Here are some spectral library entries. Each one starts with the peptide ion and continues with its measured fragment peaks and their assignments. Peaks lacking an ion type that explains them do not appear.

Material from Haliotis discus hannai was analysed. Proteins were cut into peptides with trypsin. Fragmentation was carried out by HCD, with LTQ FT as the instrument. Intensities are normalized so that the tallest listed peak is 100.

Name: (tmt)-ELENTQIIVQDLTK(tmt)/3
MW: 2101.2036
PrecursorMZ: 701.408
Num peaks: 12
230.170 100 cleaved tag
376.275 98 y1
472.297 15 b2
477.323 51 y2
590.406 32 y3
601.339 31 b3
705.434 31 y4
715.381 29 b4
833.498 18 y5
932.560 14 y6
944.487 65 b6
1057.569 28 b7
ID confidence: 0.99

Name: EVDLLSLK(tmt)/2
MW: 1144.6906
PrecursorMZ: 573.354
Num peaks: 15
201.123 43 a2
211.107 30 b2-H2O
229.118 18 b2
230.170 91 cleaved tag
326.134 44 b3-H2O
344.145 21 b3
376.275 90 y1
429.234 5 DLLS internal
489.359 34 y2
558.380 4 y3-H2O
576.391 100 y3
671.463 3 y4-H2O
689.475 30 y4
802.558 7 y5
917.584 7 y6
ID confidence: 0.99